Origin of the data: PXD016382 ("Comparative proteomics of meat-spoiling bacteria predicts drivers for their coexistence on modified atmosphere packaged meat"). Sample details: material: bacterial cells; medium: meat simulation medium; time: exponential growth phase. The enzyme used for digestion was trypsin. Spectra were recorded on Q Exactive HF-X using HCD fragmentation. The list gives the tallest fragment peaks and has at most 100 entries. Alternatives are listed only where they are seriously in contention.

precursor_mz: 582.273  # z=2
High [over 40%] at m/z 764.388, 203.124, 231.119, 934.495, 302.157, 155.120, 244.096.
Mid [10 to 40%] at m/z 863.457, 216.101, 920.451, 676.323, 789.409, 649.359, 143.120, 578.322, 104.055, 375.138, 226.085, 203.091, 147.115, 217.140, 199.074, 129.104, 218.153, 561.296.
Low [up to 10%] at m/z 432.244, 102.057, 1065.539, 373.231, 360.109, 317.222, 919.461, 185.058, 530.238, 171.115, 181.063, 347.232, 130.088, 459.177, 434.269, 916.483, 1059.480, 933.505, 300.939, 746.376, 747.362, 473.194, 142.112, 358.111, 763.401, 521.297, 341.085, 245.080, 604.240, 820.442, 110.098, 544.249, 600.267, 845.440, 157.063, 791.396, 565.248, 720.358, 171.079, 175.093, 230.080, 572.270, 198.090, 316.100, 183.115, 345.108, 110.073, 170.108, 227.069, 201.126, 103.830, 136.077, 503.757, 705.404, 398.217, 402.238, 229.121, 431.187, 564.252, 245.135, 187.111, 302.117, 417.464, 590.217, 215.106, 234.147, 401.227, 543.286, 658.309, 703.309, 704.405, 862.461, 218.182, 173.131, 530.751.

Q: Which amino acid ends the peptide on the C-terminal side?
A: Lysine [K].

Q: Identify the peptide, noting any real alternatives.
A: NEMIDEDVAK [99%]

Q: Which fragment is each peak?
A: 102.057 [imm E] | 104.055 [imm M] | 129.104 [y1-H2O] | 130.088 [y1-NH3] | 147.115 [y1] | 201.126 [y2-NH3] | 216.101 [a2] | 218.153 [y2] | 226.085 [b2-H2O] | 227.069 [b2-NH3] | 244.096 [b2] | 317.222 [y3] | 358.111 [b3-NH3] | 360.109 [internal-DED] | 375.138 [b3] | 459.177 [internal-DEDV] | 473.194 [internal-IDED] | 543.286 [y5-H2O] | 561.296 [y5] | 658.309 [y6-H2O] | 676.323 [y6] | 789.409 [y7] | 920.451 [y8]

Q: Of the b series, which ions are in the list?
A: b2 and b3.

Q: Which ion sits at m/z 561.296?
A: That's y5 at m/z 561.296, in other words the last 5 residues (EDVAK), charge 1+.